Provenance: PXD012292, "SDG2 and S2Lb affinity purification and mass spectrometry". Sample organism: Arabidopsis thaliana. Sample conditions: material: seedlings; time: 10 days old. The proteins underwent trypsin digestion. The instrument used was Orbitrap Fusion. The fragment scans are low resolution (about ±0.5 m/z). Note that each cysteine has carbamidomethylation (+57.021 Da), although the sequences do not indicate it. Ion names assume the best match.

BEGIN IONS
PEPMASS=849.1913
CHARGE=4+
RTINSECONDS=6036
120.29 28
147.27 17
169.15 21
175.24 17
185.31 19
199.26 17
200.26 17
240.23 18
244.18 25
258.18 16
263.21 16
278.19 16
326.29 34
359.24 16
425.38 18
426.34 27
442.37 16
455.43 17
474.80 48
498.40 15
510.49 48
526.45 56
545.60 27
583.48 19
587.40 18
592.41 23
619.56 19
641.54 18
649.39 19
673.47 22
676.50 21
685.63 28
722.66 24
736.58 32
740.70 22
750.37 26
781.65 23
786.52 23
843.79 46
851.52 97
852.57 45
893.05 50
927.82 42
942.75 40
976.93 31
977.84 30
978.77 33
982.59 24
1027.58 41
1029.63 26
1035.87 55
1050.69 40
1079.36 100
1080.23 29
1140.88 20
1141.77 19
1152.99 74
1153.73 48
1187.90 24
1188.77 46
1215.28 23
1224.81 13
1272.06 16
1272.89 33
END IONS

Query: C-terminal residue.
K = lysine.

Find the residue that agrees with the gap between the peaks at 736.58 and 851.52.
The gap amounts to 114.94; the matching residue is aspartate (D) at residue mass 115.03.

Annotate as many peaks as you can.
1079.36 y20 2+
851.52 b8
1152.99 y21 2+
526.45 b5
1035.87 y19 2+
893.05 y16 2+
474.80 b9 2+
510.49 b10 2+
843.79 y15 2+
852.57 b8 iso1
942.75 y17 2+
736.58 b7
120.29 immonium F
426.34 b8 2+
1029.63 y10
619.56 b12 2+
641.54 y12 2+
147.27 y1
455.43 b4
1272.06 y24 2+
498.40 a5

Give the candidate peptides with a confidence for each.
RNIAAPLDPAAFSDAVVQIYHDNAGDLELVAK - almost certain

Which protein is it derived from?
Gb|AAD26879.1 (Q9FG63), residues 37 to 68 (shared; other genes: 2).

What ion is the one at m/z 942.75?
What appears at m/z 942.75 is y17 2+, namely the last 17 residues (VVQIYHDNAGDLELVAK), charge 2+.